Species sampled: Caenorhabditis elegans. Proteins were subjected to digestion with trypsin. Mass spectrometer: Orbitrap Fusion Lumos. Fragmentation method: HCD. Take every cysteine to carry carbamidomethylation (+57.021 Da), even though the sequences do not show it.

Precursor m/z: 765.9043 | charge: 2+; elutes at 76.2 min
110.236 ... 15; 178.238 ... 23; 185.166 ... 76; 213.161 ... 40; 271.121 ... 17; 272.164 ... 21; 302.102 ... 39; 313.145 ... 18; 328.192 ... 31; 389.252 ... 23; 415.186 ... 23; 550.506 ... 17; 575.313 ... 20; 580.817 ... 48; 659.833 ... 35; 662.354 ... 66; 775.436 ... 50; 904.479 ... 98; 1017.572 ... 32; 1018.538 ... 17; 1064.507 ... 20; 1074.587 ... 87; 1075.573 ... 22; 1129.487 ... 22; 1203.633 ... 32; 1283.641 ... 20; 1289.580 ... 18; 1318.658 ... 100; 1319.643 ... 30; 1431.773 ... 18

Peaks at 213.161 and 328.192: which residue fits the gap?
The spacing comes out at 115.031. That corresponds to aspartate (D), residue mass 115.027.

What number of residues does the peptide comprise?
Its length is 14 residues.

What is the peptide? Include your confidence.
VLDEGLEISADNKK
Confidence in the match: very strong, 99%

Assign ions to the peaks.
mz,ion
185.17,a2
213.16,b2
272.16,ISA internal
302.10,DEG internal
328.19,b3
389.25,y3
415.19,LDEG internal
575.31,y5
659.83,y12(2+)
662.35,y6
775.44,y7
904.48,y8
1017.57,y9
1074.59,y10
1203.63,y11
1318.66,y12